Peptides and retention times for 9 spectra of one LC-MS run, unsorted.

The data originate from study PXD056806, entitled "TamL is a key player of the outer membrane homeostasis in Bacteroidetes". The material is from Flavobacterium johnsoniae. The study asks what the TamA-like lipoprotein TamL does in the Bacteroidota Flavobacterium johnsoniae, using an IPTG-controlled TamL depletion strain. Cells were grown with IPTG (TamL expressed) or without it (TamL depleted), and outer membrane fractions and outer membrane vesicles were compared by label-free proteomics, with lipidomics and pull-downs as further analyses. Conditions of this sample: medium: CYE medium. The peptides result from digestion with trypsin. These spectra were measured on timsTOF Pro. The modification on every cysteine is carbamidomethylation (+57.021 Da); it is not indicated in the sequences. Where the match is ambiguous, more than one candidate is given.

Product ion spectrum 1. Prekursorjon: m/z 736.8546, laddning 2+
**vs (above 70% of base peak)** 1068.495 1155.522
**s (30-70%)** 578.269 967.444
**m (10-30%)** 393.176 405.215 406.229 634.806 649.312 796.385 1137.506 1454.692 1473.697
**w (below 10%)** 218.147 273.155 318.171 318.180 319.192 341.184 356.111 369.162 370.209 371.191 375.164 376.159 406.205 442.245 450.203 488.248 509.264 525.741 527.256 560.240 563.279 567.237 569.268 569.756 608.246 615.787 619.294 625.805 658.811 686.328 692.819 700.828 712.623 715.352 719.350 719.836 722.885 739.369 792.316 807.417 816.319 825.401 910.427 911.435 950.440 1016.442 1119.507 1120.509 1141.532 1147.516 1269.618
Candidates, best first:
1) GFISTGNFNESTAK (almost certain)
Assignments: {"y2": 218.147, "b3": 318.180, "y3": 319.192, "NFN internal": 376.159, "b4": 405.215, "y4": 406.229, "b5-H2O": 488.248, "y10-H2O++": 525.741, "b6": 563.279, "y11-H2O++": 569.268, "y11-NH3++": 569.756, "y11++": 578.269, "y12-H2O++": 625.805, "y12++": 634.806, "y6": 649.312, "y7": 796.385, "y8": 910.427, "y9": 967.444, "y10": 1068.495, "y11": 1155.522}
RT (min): 46.3

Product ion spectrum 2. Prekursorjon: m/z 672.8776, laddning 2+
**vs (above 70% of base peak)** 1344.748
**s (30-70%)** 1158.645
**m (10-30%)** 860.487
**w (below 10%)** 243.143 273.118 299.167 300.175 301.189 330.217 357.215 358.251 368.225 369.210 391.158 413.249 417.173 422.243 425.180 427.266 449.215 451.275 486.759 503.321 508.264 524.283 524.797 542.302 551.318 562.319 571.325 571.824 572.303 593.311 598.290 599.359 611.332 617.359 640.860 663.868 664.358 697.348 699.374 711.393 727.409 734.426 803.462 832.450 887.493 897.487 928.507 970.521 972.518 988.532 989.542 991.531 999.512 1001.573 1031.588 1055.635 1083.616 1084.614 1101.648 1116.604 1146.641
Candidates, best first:
1) SVGLQGSVNKIDK (almost certain)
Assignments: {"QGS internal": 273.118, "b4": 357.215, "y4": 503.321, "b6-H2O": 524.283, "b6": 542.302, "y10++": 551.318, "y11-NH3++": 571.325, "y5-H2O": 599.359, "y5": 617.359, "precursor-H2O++": 663.868, "precursor-NH3++": 664.358, "y7": 803.462, "y8": 860.487, "b10": 970.521, "y9": 988.532, "b11": 1083.616, "y10-NH3": 1084.614, "y10": 1101.648, "y11": 1158.645, "precursor": 1344.748}
RT (min): 52.4

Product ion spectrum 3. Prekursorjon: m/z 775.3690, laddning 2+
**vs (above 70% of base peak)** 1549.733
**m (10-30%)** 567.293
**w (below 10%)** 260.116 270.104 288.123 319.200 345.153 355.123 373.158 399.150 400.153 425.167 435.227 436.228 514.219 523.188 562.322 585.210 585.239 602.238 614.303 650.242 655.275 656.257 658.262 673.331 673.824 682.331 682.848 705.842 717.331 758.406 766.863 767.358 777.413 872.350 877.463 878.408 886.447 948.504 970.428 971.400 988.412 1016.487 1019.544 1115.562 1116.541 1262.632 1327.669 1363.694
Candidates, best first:
1) DATQ(+0.98)NAATDVKDATK (almost certain)
Assignments: {"b3-H2O": 270.104, "b3": 288.123, "y3": 319.200, "b4-H2O": 399.150, "y5": 562.322, "y11++": 567.293, "b6-NH3": 585.210, "b6": 602.238, "b7-H2O": 655.275, "b7-NH3": 656.257, "y13-H2O++": 673.331, "y13-NH3++": 673.824, "y13++": 682.331, "y7-H2O": 758.406, "precursor-NH3++": 766.863, "y8": 877.463, "y9": 948.504, "b10-H2O": 970.428, "b10-NH3": 971.400, "b10": 988.412, "y10": 1019.544, "y11-H2O": 1115.562, "y11-NH3": 1116.541, "y12": 1262.632, "y13": 1363.694, "precursor": 1549.733}
RT (min): 21.4

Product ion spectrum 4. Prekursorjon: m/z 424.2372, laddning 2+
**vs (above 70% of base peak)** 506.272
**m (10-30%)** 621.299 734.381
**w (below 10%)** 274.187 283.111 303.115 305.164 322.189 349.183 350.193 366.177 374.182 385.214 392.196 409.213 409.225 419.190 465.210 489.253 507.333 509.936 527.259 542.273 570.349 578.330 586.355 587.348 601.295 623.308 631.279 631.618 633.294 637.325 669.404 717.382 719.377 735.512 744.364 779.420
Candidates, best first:
1) LLDPSFR (almost certain)
Assignments: {"y2-NH3": 305.164, "y2": 322.189, "y3-NH3": 392.196, "y3": 409.225, "y4-NH3": 489.253, "y4": 506.272, "y5": 621.299, "y6": 734.381}
RT (min): 43.4

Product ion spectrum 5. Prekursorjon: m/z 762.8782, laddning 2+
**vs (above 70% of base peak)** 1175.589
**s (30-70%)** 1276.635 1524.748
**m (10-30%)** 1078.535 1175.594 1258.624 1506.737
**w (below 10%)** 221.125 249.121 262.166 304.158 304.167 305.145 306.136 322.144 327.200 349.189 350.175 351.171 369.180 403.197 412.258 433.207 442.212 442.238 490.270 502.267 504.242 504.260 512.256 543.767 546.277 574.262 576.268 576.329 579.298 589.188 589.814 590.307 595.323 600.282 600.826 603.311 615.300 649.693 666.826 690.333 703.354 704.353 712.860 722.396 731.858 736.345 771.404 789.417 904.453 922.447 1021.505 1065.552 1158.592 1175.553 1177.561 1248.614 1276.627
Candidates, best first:
1) TFTPGVSVHSYAMK (almost certain)
Assignments: {"a2": 221.125, "b2": 249.121, "y3": 349.189, "b3": 350.175, "FTPG internal": 403.197, "b5": 504.242, "y4": 512.256, "y11-H2O++": 579.298, "b6": 603.311, "b12-H2O++": 615.300, "b7": 690.333, "y13-H2O++": 703.354, "y6": 736.345, "b8-H2O": 771.404, "b8": 789.417, "y8-H2O": 904.453, "y8": 922.447, "y9": 1021.505, "y10": 1078.535, "y11": 1175.589, "y12-H2O": 1258.624, "y12": 1276.635, "precursor": 1524.748}
RT (min): 44.8

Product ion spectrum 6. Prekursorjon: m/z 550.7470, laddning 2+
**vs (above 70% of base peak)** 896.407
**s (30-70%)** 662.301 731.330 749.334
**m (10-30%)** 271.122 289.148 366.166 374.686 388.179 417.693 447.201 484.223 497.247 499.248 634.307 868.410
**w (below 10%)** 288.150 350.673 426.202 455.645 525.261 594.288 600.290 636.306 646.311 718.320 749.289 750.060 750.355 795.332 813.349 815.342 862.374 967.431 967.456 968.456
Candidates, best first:
1) MRPNYSFAD (almost certain)
Assignments: {"b2-NH3": 271.122, "b2": 288.150, "b6-H2O++": 366.166, "b8++": 484.223, "b4": 499.248, "b5": 662.301, "b6-H2O": 731.330, "b6": 749.334, "y7-H2O": 795.332, "y7": 813.349, "a7": 868.410, "b7": 896.407, "b8": 967.456}
RT (min): 33.8

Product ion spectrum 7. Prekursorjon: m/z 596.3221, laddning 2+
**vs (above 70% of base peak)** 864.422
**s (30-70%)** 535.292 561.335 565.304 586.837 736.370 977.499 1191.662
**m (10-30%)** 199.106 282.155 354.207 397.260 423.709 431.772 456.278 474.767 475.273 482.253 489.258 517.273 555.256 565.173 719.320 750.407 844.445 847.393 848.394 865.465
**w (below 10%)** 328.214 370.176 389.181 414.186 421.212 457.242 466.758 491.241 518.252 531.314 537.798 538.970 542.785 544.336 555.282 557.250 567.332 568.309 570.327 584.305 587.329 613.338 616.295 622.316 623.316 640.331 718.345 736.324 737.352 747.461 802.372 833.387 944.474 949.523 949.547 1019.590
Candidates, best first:
1) TLIQNSPQYK (almost certain)
Assignments: {"PQY internal": 389.181, "y3-NH3": 421.212, "y7-H2O++": 423.709, "b4": 456.278, "y8++": 489.258, "y4-NH3": 518.252, "y4": 535.292, "b5": 570.327, "y5": 622.316, "b6-NH3": 640.331, "y6-H2O": 718.345, "y6": 736.370, "y7-NH3": 847.393, "y7": 864.422, "y8": 977.499}
RT (min): 25.6

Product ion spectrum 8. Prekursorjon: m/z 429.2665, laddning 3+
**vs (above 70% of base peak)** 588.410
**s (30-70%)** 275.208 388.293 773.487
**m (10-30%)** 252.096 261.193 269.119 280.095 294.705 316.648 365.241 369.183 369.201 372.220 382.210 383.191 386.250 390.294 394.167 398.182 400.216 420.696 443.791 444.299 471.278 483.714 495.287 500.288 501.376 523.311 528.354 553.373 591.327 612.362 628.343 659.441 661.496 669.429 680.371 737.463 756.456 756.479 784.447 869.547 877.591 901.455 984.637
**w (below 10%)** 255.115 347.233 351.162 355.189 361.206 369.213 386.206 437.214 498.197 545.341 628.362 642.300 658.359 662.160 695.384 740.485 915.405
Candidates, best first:
1) QSALLNASILKK (almost certain)
Assignments: {"y2": 275.208, "y5++": 294.705, "b4-H2O": 382.210, "b4-NH3": 383.191, "LNAS internal": 386.206, "y3": 388.293, "b4": 400.216, "y8++": 443.791, "b5-H2O": 495.287, "y4": 501.376, "y5": 588.410, "y6": 659.441, "b7-H2O": 680.371, "y7-NH3": 756.456, "y7": 773.487, "y8-NH3": 869.547}
RT (min): 50.8

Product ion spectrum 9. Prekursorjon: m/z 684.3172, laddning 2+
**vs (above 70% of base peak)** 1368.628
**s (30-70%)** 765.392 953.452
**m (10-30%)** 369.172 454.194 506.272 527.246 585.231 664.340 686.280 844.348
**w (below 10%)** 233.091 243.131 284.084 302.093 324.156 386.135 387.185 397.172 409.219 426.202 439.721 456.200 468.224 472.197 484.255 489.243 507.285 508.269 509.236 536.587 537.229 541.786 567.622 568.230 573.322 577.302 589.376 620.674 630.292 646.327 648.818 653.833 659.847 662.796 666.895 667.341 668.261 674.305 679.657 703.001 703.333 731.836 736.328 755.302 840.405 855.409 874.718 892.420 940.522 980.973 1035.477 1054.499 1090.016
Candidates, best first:
1) EN(+0.98)GLGMTSAPSFR (highly likely)
Assignments: {"b3-H2O": 284.084, "b3": 302.093, "y6-NH3++": 324.156, "b4-H2O": 397.172, "y3": 409.219, "y8-H2O++": 439.721, "b5-H2O": 454.194, "y9-H2O++": 468.224, "b5": 472.197, "y4-NH3": 489.243, "y4": 506.272, "y5": 577.302, "b6-H2O": 585.231, "y6-H2O": 646.327, "y6": 664.340, "b7-H2O": 686.280, "y7": 765.392, "b9-H2O": 844.348, "y9": 953.452}
RT (min): 52.7